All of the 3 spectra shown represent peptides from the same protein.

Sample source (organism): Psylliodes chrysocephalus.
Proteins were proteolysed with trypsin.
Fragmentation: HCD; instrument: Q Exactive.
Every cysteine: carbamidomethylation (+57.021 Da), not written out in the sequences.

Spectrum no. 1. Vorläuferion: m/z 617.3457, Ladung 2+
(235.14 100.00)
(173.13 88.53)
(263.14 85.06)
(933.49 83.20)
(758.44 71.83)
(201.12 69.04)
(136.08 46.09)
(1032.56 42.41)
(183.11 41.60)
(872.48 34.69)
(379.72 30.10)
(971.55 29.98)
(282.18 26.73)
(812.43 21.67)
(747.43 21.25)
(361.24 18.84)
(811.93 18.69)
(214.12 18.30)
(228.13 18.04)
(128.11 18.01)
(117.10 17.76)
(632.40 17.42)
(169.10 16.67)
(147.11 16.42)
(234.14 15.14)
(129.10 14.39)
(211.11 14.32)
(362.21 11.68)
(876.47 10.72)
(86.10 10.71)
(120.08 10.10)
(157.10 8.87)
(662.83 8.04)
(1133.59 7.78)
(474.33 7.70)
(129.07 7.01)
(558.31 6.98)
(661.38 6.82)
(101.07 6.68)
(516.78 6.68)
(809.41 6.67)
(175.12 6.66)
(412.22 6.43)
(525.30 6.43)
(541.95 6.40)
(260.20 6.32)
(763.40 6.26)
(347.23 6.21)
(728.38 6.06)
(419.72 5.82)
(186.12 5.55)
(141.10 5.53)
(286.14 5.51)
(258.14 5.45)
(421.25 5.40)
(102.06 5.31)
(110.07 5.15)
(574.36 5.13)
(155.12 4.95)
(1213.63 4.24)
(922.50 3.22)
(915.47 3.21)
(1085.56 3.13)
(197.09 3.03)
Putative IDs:
* YVVNPSGGLISK [99%]
Peak identities:
- 147.11: y1
- 234.14: y2
- 347.23: y3
- 574.36: y6
- 661.38: y7
- 758.44: y8
- 379.72: y8 2+
- 872.48: y9
- 971.55: y10
- 263.14: b2
- 362.21: b3
- 129.10: y1-H2O
- 235.14: a2
- 228.13: GGL internal
- 412.22: PSGGL internal
- 86.10: imm(L/I)
- 136.08: imm(Y)

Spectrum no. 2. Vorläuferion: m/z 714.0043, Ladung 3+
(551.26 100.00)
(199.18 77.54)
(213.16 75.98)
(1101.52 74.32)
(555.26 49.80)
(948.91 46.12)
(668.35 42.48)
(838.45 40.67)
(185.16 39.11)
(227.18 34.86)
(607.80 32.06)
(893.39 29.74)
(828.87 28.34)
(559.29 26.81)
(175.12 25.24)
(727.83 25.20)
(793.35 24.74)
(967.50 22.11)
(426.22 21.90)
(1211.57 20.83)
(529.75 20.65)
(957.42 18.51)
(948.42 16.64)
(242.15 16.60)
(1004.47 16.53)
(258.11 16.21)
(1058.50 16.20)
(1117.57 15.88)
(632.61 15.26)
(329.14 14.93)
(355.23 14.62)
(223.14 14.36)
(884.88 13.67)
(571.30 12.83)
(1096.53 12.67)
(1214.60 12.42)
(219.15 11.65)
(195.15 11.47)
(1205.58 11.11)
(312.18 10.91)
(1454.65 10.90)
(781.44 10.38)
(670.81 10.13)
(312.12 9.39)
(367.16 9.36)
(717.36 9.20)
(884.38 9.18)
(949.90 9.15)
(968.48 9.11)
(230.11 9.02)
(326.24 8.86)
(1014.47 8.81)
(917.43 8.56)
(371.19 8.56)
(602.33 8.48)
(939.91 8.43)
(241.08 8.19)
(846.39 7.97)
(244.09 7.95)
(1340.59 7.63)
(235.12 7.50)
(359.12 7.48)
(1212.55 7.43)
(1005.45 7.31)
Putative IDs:
* ILQEAMNEDEEGLIENHR [99%]
Peak identities:
- 175.12: y1
- 312.18: y2
- 426.22: y3
- 555.26: y4
- 668.35: y5
- 781.44: y6
- 838.45: y7
- 967.50: y8
- 1096.53: y9
- 1211.57: y10
- 670.81: y11 2+
- 1454.65: y12
- 727.83: y12 2+
- 793.35: y13 2+
- 828.87: y14 2+
- 893.39: y15 2+
- 957.42: y16 2+
- 227.18: b2
- 355.23: b3
- 884.38: y15-H2O 2+
- 884.88: y15-NH3 2+
- 948.42: y16-H2O 2+
- 948.91: y16-NH3 2+
- 1005.45: y17-NH3 2+
- 199.18: a2
- 230.11: QE-CO internal
- 242.15: LQ internal
- 244.09: NE internal
- 258.11: QE internal
- 329.14: QEA internal
- 359.12: NED internal
- 371.19: LQE internal

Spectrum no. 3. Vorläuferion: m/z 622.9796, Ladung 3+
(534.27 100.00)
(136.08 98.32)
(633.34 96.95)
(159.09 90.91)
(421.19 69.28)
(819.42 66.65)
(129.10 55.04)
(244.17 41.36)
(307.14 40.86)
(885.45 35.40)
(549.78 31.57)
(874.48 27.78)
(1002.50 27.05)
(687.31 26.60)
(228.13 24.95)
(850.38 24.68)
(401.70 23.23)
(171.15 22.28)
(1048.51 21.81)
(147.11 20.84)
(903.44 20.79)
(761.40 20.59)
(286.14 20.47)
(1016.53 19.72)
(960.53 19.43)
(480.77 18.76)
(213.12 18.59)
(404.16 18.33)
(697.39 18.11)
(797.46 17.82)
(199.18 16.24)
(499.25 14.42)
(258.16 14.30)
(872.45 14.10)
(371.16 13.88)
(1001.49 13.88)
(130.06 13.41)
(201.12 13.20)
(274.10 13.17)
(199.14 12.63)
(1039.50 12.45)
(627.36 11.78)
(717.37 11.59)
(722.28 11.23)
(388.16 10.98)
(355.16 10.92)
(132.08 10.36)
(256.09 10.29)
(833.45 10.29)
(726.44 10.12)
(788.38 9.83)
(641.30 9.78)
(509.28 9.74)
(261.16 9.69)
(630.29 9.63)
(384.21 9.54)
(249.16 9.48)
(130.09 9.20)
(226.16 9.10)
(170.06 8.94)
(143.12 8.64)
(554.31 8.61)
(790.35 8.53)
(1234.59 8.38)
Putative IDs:
* VVKPSGEMGYWVINCK [99%]
Peak identities:
- 147.11: y1
- 307.14: y2
- 421.19: y3
- 534.27: y4
- 633.34: y5
- 819.42: y6
- 1039.50: y8
- 199.14: b2
- 697.39: b7
- 885.45: b9
- 1048.51: b10
- 1234.59: b11
- 129.10: y1-H2O
- 130.09: y1-NH3
- 404.16: y3-NH3
- 401.70: y6-NH3 2+
- 171.15: a2
- 226.16: KP internal
- 228.13: IN internal
- 256.09: SGE-H2O internal
- 274.10: SGE internal
- 371.16: PSGE internal
- 388.16: INC internal
- 136.08: imm(Y)
- 159.09: imm(W)

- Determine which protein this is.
  Sterol carrier protein 2 (PSYICH_LOCUS1691, A0A9P0CAQ4).

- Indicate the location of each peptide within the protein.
  YVVNPSGGLISK (330-341), ILQEAMNEDEEGLIENHR (428-445), VVKPSGEMGYWVINCK (452-467).

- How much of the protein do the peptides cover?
  Residues covered: 46; residues in the protein: 541; coverage: 9%.